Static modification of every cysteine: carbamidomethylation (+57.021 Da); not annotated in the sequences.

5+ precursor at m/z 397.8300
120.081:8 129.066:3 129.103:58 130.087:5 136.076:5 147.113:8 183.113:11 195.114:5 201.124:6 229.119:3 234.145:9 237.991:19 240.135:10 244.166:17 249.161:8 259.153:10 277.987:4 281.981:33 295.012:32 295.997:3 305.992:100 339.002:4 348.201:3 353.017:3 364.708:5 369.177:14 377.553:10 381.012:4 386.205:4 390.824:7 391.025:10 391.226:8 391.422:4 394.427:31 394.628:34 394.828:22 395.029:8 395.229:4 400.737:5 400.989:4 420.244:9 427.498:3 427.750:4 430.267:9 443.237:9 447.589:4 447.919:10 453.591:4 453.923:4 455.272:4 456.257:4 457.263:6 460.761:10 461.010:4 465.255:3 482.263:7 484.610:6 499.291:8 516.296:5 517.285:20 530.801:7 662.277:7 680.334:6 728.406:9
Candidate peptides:
1) KQEIKVEVKEEKPSVSK (highly likely)
Modified residues: none
Molecular formula: C87H153N23O29
Theoretical neutral mass: 1984.1205 Da
Error: -3.4 ppm
Intensity explained: 39%
Cleavages seen: 10 of 16
Identified fragments: 147.113 y1, 234.145 y2, 420.244 y4, 259.153 y5^2, 516.296 y9^2, 377.553 y10^3, 453.591 y12^3, 386.205 b3, 499.291 b4, 447.589 b11^3, 129.103 y1-H2O, 130.087 y1-NH3, 443.237 y8-H2O^2, 240.135 b2-NH3, 369.177 b3-NH3, 482.263 b4-NH3, 394.427 prec-NH3^5, 394.628 prec-NH3^5 13C, 394.828 prec-NH3^5 13C2, 395.029 prec-NH3^5 13C3, 453.923 y12^3 13C

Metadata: Origin (species): Homo sapiens. The digestion used trypsin. The peptide ions were fragmented by HCD.